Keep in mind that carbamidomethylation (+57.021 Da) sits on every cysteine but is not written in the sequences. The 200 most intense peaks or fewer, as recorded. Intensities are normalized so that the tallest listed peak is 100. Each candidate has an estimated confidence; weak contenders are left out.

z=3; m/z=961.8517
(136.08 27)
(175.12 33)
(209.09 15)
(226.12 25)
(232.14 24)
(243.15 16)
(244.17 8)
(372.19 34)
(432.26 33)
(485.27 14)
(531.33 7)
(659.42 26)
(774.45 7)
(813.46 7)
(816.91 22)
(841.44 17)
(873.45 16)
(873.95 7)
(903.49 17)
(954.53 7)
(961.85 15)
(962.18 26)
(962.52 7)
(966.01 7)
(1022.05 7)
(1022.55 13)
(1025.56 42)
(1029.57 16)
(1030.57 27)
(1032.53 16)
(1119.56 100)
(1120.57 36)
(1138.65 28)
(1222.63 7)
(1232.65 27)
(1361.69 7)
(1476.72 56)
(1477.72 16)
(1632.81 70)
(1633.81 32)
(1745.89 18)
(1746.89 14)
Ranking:
1. NKELQDIIAILGVDELGEEDKITVAR via the M+2 peak [very likely, 90%]
PTMs: none
Chemical formula: C125H213N33O44
Explained intensity: 23%
Bond coverage: 8 of 25
Measured neutral mass: 2882.533 Da (M+2 peak)
Matched peaks:
| m/z | ion |
|---|---|
| 175.12 | y1 |
| 226.12 | b2-NH3 |
| 243.15 | b2 |
| 372.19 | b3 |
| 485.27 | b4 |
| 841.44 | b7 |
| 954.53 | b8 |
| 1025.56 | b9 |
| 1138.65 | b10 |

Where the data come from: The proteins were cleaved with trypsin. The instrument in this experiment was Q Exactive HF.